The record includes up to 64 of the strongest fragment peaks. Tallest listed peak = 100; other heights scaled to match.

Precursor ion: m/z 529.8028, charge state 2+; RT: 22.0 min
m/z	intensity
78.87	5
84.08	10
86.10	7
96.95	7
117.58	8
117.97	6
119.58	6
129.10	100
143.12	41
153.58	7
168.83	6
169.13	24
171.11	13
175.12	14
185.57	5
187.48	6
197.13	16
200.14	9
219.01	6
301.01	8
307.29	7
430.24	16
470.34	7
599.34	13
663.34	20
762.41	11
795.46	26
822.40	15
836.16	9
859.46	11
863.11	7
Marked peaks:
y1 +R 175.12
y5 663.34
y6 +V 762.41
y7 +P 859.46
y7^2+ 430.24
b2 +AK 200.14
y7-CH4SO 795.46
imm(K-NH3) 84.08
imm(L/I) 86.10
Sequences that fit:
1) AKPVIDM(+15.99)IR (99%)
Error: -4.1 ppm
Backbone bonds with an ion: 4 of 8
Protein match: Large ribosomal subunit protein uL22 (rplV, A0A0K2G9U8)
Protein positions: 18-26
Precursor neutral mass: 1057.591 Da
Residues the ladder does not order: A1-K2, I5-I8

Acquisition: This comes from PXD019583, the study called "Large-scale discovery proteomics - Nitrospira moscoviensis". Sample origin: Nitrospira moscoviensis. Experimental condition: run type: fraction series; strain: M-1; genome: NZ_CP011801.1; material: cells; medium: NOB mineral salts medium with nitrite; setting: membrane bioreactor, steady state; extract: soluble protein fraction, high pH reversed-phase fractionated; fraction: high pH fraction 5. Proteolysis: trypsin. MS instrument: Q Exactive.